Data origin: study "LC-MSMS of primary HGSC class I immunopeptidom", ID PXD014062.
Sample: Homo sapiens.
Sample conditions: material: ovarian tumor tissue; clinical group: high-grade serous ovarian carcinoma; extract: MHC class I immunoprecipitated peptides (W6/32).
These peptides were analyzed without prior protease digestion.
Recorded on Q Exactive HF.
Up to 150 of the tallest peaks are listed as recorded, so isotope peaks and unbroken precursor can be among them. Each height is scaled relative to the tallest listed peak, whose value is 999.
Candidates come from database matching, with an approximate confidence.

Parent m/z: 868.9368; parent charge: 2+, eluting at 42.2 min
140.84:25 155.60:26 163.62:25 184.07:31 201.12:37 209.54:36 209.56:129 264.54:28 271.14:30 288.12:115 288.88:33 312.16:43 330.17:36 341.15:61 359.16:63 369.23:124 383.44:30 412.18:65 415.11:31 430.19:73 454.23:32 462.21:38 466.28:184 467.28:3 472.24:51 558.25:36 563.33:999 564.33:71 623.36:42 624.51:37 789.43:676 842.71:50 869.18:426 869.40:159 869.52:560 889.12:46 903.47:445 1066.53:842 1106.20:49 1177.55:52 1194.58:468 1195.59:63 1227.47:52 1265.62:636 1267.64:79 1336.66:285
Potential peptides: {"ISEAAAQYNPEPPPPR": "99%"}
Modified residues: none | Backbone bonds with an ion: 11 of 15 | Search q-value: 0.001 | Protein match: Calpain small subunit 1 (CAPNS1, P04632) | Protein positions: 69-84 | Precursor neutral mass: 1735.859 Da | Residues whose order the peaks leave open: I1-S2, P10-E11, P14-R16
Ion assignments: b2 at 201.12, internal AAQ at 271.14, internal SEA at 288.12, b3-H2O at 312.16, b3 at 330.17, internal NPE at 341.15, internal SEAA at 359.16, y3 at 369.23, b5-H2O at 454.23, y4 at 466.28, y4 iso1 at 467.28, b5 at 472.24, y5 at 563.33, y5 iso1 at 564.33, y7 at 789.43, y8 at 903.47, y9 at 1066.53, y10-NH3 at 1177.55, y10 at 1194.58, y10 iso1 at 1195.59, y11 at 1265.62, y12 at 1336.66